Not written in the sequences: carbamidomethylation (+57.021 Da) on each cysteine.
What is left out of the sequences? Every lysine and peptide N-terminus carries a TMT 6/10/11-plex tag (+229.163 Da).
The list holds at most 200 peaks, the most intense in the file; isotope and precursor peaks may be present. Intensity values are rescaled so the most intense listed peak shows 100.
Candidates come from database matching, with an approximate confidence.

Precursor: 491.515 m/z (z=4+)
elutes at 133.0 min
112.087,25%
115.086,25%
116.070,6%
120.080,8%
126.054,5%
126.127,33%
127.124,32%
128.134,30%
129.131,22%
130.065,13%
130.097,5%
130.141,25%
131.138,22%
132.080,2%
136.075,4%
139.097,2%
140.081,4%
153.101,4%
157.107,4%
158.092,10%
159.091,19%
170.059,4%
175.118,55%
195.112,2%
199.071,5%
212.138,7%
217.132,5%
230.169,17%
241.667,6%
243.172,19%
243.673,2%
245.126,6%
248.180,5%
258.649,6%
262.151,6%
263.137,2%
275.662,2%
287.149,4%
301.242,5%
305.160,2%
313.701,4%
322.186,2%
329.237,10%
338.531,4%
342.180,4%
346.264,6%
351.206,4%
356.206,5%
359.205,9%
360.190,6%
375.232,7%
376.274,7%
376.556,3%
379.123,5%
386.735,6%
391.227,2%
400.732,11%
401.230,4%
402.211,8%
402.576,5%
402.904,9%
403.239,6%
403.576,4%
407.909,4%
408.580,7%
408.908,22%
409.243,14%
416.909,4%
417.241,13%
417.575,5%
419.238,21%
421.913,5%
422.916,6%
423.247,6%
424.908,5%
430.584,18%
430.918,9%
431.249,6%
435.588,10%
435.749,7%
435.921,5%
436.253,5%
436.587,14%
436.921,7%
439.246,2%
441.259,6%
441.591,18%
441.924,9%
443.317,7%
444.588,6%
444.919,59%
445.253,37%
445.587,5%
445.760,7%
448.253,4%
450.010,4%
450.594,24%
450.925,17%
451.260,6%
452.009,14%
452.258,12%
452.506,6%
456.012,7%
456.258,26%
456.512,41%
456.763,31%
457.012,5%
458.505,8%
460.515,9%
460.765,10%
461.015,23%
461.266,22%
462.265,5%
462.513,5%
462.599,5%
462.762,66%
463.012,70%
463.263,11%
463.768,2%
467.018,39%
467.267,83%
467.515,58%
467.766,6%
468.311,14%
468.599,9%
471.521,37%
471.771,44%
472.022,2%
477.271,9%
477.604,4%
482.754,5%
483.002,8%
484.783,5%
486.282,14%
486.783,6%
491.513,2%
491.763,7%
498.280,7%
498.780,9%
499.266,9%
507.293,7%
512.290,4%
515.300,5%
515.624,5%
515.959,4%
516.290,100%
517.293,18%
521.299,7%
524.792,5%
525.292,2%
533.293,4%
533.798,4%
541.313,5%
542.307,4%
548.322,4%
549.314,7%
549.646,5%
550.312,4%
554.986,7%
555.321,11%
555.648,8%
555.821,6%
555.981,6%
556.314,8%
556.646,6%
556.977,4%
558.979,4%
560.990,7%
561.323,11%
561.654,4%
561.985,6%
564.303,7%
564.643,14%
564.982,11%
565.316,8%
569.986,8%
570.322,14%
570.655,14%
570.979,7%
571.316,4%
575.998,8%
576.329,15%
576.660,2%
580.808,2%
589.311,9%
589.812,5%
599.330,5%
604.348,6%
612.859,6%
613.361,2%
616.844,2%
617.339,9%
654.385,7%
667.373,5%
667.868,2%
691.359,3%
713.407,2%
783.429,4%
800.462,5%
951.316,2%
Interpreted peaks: 175.118: y1 | 322.186: y2 | 419.238: y3 | 516.290: y4 | 258.649: y4^2 | 329.237: b1 | 243.172: b2^2 | 800.462: b4 | 400.732: b4^2 | 507.293: b6^2 | 338.531: b6^3 | 422.916: b8^3 | 157.107: y1-H2O | 158.092: y1-NH3 | 305.160: y2-NH3 | 401.230: y3-H2O | 402.211: y3-NH3 | 498.280: y4-H2O | 499.266: y4-NH3 | 599.330: y5-H3PO4 | 468.311: b2-NH3 | 654.385: b3-NH3 | 783.429: b4-NH3 | 498.780: b6-NH3^2 | 301.242: a1 | 467.018: precursor-H3PO4^4 | 491.513: precursor^4 | 342.180: int. PPF | 112.087: Imm-R-NH3 | 120.080: Imm-F | 159.091: Imm-W | 230.169: tag ion | 126.127: reporter ion | 127.124: reporter ion | 128.134: reporter ion | 129.131: reporter ion | 130.141: reporter ion | 131.138: reporter ion | 243.673: b2^2 13C | 423.247: b8^3 13C | 467.267: precursor-H3PO4^4 13C | 467.515: precursor-H3PO4^4 13C2 | 467.766: precursor-H3PO4^4 13C3 | 517.293: y4 13C
Interpretation: VRWEGRPRT[Phospho]PPFR
P(correct): 99%
Next best: none close
PTMs: phosphorylation on T9; Elemental formula: C83[13C]4H137N27[15N]O22P; Theoretical neutral mass: 1962.0304 Da; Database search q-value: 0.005; Protein: Uncharacterized protein (CHLRE_14g611100v5, A0A2K3CX87); Protein's organism: Chlamydomonas reinhardtii; Measured neutral mass: 1962.031 Da; Stretches of unproven order: W3-E4, G5-R6, P7-R8

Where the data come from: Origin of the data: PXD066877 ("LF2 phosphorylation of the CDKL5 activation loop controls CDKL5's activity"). Organism: Chlamydomonas reinhardtii. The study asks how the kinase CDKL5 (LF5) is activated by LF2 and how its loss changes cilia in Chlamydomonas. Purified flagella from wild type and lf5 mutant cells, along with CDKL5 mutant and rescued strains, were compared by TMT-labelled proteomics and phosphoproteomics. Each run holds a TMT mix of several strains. Sample conditions: method: TMT 6-plex, Q Exactive Plus. The peptides come from proteins digested with trypsin. Ions fragmented via HCD.